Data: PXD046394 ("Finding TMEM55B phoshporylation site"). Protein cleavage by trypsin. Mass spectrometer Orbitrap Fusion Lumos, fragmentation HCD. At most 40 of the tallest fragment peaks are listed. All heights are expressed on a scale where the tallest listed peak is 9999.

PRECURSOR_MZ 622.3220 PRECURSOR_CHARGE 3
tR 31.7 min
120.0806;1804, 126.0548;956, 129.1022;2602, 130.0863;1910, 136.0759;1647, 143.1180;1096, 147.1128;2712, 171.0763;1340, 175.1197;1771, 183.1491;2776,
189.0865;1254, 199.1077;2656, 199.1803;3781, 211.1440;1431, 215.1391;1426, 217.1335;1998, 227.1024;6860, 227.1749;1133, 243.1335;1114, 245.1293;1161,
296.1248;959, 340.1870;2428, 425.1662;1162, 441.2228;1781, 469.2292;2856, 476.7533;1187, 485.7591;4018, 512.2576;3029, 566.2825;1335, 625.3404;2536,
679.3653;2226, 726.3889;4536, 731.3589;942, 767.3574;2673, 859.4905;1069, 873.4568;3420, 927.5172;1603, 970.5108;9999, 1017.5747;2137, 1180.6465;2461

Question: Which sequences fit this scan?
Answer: ESPEIEPLPFTLAHER (0.99)

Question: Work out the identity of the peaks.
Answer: {"120.0806": "immonium F", "175.1197": "y(1)", "183.1491": "int. PL-CO", "189.0865": "a(2)", "199.1077": "int. PE-CO", "211.1440": "int. PL", "215.1391": "int. TL", "217.1335": "int. PF-CO", "227.1024": "int. PE", "243.1335": "int. EI", "245.1293": "int. PF", "296.1248": "b(3)-H2O", "340.1870": "int. PEI", "425.1662": "b(4)-H2O", "441.2228": "y(3)", "469.2292": "int. PEIE", "476.7533": "y(8)-H2O^2", "485.7591": "y(8)^2", "512.2576": "y(4)", "566.2825": "int. PEIEP", "625.3404": "y(5)", "679.3653": "int. PEIEPL", "726.3889": "y(6)", "873.4568": "y(7)", "970.5108": "y(8)", "1180.6465": "y(10)"}

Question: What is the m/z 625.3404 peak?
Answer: The signal at m/z 625.3404 corresponds to y(5), namely the last 5 residues (LAHER), charge 1+.

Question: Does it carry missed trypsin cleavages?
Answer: No missed cleavages.

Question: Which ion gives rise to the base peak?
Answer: Identity of m/z 970.5108: y(8) - the last 8 residues (PFTLAHER), charge 1+.